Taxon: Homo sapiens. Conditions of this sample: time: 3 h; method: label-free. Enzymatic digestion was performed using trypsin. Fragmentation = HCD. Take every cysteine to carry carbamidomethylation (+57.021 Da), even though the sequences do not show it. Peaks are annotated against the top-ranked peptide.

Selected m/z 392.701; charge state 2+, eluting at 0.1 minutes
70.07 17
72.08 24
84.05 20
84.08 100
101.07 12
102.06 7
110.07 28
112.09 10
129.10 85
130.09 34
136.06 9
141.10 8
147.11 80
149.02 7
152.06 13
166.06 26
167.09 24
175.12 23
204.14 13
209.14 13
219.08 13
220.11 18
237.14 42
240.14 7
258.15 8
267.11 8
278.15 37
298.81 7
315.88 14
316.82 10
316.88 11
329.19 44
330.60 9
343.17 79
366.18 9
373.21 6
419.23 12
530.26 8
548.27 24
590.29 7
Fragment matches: y1 = 147.11, y4 = 419.23, y5 = 548.27, y6^2 = 343.17, b2 = 237.14, b3 = 366.18, y1-H2O = 129.10, y1-NH3 = 130.09, y2-NH3 = 258.15, y5-H2O = 530.26, a2 = 209.14, imm(V) = 72.08, imm(E-H2O) = 84.05, imm(K-NH3) = 84.08, imm(Q) = 101.07, imm(E) = 102.06, imm(H) = 110.07
ID: VHEGSQK
Est. probability: 0.99
Next best: none in contention
Mods: none
Chemical formula: C32H53N11O12
Bond coverage: 4 of 6
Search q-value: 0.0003
From protein: TBC1 domain family member 4 (TBC1D4, O60343)
Protein positions: 326-332
Organism: Homo sapiens